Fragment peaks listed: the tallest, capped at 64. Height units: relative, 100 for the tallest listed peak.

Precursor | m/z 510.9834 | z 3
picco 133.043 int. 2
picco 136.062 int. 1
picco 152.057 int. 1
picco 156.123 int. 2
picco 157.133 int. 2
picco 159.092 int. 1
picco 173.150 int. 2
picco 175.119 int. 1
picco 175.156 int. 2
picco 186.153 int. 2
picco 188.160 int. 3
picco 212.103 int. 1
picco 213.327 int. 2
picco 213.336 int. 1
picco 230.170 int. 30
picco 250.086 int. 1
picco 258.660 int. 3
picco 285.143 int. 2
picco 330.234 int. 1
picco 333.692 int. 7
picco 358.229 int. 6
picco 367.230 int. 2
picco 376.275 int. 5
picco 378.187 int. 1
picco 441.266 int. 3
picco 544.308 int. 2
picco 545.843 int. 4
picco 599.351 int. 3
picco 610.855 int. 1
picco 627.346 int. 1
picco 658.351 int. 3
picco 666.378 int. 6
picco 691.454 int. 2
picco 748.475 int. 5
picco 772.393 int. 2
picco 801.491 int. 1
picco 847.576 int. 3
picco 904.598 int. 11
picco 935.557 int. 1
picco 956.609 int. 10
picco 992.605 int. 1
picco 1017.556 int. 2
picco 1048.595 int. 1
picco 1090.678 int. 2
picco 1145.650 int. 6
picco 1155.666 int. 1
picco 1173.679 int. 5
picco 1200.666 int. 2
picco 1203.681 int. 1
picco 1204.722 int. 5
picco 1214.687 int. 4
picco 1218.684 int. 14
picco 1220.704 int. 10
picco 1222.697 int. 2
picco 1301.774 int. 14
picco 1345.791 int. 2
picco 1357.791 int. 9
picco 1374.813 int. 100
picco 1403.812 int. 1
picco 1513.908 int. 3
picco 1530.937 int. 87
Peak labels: imm. W (159.092) | cleaved tag (230.170) | y1 (376.275) | b2 (441.266) | y6²⁺ (545.843) | a3 (599.351) | b3 (627.346) | y4 (847.576) | y5 (904.598) | y6 (1090.678) | b7 (1155.666) | y7 (1204.722) | precursor (1530.937)
Top candidate: (+229.16)-PNWGGGK(+229.16)K(+229.16)
Match confidence: 90%
Modified residues: a TMT 6/10/11-plex tag on the N-terminus, a TMT 6/10/11-plex tag on K7 and a TMT 6/10/11-plex tag on K8
Elemental formula: C62[13C]12H118N15[15N]3O16
Theoretical neutral mass: 1529.9287 Da
Error: -0.2 ppm
Backbone bonds with an ion: 5 of 7
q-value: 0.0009
Source protein: Cysteine and glycine-rich protein 1 (CSRP1, P21291)
Protein positions: 2-9
Taxon: Homo sapiens
Order not shown by the fragments: G5-K7

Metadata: The sample is from Homo sapiens. Experimental condition: material: esophageal biopsy; multiplexed: Barrett's esophagus, paired adjacent normal and non-Barrett's control biopsies. The protein sample was treated with trypsin for digestion. Acquisition instrument: Q Exactive HF-X. The peak lists were processed by MaxQuant, which moves fragments of known charge to their 1+ m/z.